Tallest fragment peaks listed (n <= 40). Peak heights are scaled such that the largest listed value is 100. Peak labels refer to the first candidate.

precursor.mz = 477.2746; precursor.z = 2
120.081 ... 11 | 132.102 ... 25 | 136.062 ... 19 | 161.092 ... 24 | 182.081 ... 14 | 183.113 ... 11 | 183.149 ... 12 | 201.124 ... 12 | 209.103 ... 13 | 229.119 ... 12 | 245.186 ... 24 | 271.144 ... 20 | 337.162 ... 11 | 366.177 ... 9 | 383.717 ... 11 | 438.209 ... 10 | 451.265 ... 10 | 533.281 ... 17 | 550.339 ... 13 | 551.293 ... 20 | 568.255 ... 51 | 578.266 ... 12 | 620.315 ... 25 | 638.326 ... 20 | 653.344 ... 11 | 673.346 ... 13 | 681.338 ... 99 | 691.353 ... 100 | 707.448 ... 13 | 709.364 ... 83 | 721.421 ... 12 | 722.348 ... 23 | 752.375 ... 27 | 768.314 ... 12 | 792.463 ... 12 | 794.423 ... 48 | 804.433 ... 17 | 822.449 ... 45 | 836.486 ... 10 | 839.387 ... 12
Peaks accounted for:
132.102: y1
183.113: internal IS-18
201.124: internal IS
209.103: b2
245.186: y2
337.162: b3
438.209: b4
533.281: b5-18
551.293: b5
620.315: b6-18
638.326: b6
691.353: b7-18
709.364: b7
804.433: b8-18
822.449: b8
Candidates, best first: {"AHQTISALI": "near certain, 99%"}
PTMs: none | Chemical formula: C42H72N12O13 | Matched intensity: 46% | Bonds covered: 7 of 8 | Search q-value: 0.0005 | Protein match: Vacuolar protein sorting-associated protein 35 (VPS35, Q96QK1) | Residues: 564-572 | Neutral mass: 952.535 Da | Order not fixed by the main ion series: A1-H2

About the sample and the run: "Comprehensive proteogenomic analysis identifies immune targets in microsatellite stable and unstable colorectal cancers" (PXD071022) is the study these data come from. This sample is of Homo sapiens origin. No protease was used to prepare these peptides. The measurements were made on Orbitrap Ascend.